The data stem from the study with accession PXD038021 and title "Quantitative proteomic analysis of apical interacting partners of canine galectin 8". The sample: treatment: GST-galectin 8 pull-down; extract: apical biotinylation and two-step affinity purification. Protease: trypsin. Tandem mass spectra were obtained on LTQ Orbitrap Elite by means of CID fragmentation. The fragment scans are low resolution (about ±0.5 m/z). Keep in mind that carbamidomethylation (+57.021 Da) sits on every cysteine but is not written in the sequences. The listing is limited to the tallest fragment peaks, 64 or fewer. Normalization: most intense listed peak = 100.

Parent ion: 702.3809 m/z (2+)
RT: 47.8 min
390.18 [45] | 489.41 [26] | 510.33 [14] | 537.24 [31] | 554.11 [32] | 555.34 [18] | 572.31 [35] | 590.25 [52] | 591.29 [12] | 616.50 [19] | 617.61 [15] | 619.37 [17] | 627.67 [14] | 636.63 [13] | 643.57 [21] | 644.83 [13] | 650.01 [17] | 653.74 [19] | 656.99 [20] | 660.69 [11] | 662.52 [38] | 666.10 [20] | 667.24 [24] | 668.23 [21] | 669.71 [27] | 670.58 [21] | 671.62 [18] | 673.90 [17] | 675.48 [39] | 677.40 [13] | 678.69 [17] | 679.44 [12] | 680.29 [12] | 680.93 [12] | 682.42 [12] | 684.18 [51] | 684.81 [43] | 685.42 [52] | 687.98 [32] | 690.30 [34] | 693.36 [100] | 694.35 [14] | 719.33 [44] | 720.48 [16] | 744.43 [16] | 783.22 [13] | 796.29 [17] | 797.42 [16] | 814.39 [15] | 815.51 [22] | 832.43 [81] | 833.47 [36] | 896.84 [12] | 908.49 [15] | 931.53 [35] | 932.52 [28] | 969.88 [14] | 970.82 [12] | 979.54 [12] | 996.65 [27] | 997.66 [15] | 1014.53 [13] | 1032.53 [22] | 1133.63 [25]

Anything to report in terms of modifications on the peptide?
Nope.

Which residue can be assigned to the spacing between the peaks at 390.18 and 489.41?
That is a gap of 99.23, so it matches valine (V) (residue mass 99.07).

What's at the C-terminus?
That is arginine (R).

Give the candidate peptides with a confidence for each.
GNVTTVIETVSQR, probability 99%

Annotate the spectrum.
parent-H2O++ = 693.36, y7 = 832.43, b7 = 685.42, y5 = 590.25, y3 = 390.18, y6 = 719.33, y7 13C = 833.47, y8 = 931.53, b6 = 572.31, y4 = 489.41, y10 = 1133.63, y9 = 1032.53, y12++ = 673.90, y6 13C = 720.48, b8 = 814.39, b10 = 1014.53, y5 13C = 591.29

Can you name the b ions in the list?
b6, b7, b8 and b10.